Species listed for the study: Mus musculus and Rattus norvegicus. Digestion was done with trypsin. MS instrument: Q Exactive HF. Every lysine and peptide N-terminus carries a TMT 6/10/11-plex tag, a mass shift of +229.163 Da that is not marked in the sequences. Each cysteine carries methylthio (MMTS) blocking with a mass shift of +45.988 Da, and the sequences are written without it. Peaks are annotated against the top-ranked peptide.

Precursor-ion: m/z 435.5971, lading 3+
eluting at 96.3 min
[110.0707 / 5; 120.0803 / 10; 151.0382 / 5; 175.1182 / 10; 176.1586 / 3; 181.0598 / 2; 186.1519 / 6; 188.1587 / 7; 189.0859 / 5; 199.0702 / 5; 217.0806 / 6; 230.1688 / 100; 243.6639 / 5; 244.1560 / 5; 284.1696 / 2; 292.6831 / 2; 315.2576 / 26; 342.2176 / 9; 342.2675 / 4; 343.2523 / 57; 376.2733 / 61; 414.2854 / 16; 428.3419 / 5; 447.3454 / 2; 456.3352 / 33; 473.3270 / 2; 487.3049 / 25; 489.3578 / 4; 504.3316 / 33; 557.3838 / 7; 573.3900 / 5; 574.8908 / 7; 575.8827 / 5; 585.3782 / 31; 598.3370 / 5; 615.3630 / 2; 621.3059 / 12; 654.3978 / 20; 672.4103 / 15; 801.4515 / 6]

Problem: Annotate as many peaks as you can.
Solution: 376.2733 is y1; 504.3316 is y2; 343.2523 is b1; 456.3352 is b2; 585.3782 is b3; 672.4103 is b4; 801.4515 is b5; 487.3049 is y2-NH3; 244.1560 is y2-NH3^2; 615.3630 is y3-H2O; 654.3978 is b4-H2O; 315.2576 is a1; 428.3419 is a2; 557.3838 is a3; 189.0859 is internal ES-CO; 199.0702 is internal ES-H2O; 217.0806 is internal ES; 230.1688 is intact tag

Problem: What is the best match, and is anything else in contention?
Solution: {"IIESEQK": "99%"}

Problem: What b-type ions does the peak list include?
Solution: b1, b2, b3, b4 and b5.

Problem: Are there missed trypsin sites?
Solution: It has none.